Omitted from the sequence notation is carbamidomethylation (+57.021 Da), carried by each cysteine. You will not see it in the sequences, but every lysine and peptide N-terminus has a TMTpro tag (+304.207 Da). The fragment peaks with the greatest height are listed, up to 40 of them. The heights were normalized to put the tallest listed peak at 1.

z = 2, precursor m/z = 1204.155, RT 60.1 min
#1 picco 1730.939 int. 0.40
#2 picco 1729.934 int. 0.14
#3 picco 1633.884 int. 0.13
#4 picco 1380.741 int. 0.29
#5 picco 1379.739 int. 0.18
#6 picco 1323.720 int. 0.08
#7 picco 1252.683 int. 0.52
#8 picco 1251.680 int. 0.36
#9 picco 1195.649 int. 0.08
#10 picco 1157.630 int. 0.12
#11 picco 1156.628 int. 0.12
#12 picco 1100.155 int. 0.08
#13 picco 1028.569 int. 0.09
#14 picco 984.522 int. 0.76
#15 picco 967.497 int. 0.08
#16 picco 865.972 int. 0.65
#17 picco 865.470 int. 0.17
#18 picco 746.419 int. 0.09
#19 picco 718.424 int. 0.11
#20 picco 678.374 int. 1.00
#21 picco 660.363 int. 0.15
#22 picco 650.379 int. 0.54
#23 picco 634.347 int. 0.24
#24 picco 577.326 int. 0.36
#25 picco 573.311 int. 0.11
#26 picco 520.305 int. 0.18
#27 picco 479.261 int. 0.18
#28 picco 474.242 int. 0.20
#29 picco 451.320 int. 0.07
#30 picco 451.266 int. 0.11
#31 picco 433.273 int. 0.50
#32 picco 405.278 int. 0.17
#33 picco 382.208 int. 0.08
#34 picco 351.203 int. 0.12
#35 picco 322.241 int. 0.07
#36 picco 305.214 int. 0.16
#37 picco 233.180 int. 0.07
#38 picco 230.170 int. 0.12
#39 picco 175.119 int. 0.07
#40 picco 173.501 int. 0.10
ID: QSGTPPGVGAPGIPGASVVGGAGGR
Certainty: 0.90
Other contenders: none close
PTMs: only the fixed ones
Elemental formula: C97[13C]7H172N30[15N]2O33
Source protein: RAB11-binding protein RELCH (Relch, A0A8I5ZRA1)
Location: 140-164
Neutral mass: 2406.295 Da
Order not fixed by the main ion series: P5-V8, G9-A10, P11-I13, P14-V18, G20-G24
Peaks accounted for:
#1 picco 1730.939 int. 0.40 <?>
#2 picco 1729.934 int. 0.14 <y21>
#3 picco 1633.884 int. 0.13 <?>
#4 picco 1380.741 int. 0.29 <y17 iso1>
#5 picco 1379.739 int. 0.18 <y17>
#6 picco 1323.720 int. 0.08 <?>
#7 picco 1252.683 int. 0.52 <y15 iso1>
#8 picco 1251.680 int. 0.36 <y15>
#9 picco 1195.649 int. 0.08 <precursor-NH3 2+>
#10 picco 1157.630 int. 0.12 <b10 iso1>
#11 picco 1156.628 int. 0.12 <b10>
#12 picco 1100.155 int. 0.08 <?>
#13 picco 1028.569 int. 0.09 <b8>
#14 picco 984.522 int. 0.76 <y12>
#15 picco 967.497 int. 0.08 <y12-NH3>
#16 picco 865.972 int. 0.65 <?>
#17 picco 865.470 int. 0.17 <y21 2+>
#18 picco 746.419 int. 0.09 <?>
#19 picco 718.424 int. 0.11 <?>
#20 picco 678.374 int. 1.00 <b4>
#21 picco 660.363 int. 0.15 <b4-H2O>
#22 picco 650.379 int. 0.54 <a4>
#23 picco 634.347 int. 0.24 <?>
#24 picco 577.326 int. 0.36 <b3>
#25 picco 573.311 int. 0.11 <y7>
#26 picco 520.305 int. 0.18 <b2>
#27 picco 479.261 int. 0.18 <PPGVGA internal>
#28 picco 474.242 int. 0.20 <y6>
#29 picco 451.320 int. 0.07 <?>
#30 picco 451.266 int. 0.11 <?>
#31 picco 433.273 int. 0.50 <b1>
#32 picco 405.278 int. 0.17 <a1>
#33 picco 382.208 int. 0.08 <PGVGA internal>
#34 picco 351.203 int. 0.12 <PPGV internal>
#35 picco 322.241 int. 0.07 <?>
#36 picco 305.214 int. 0.16 <whole tag>
#37 picco 233.180 int. 0.07 <?>
#38 picco 230.170 int. 0.12 <?>
#39 picco 175.119 int. 0.07 <y1>
#40 picco 173.501 int. 0.10 <?>

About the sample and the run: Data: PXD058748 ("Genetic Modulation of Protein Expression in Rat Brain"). The origin of the sample is Rattus norvegicus. Conditions of this sample: material: whole brain. Digestion enzyme: trypsin. MS/MS on Orbitrap Fusion, fragmentation by HCD.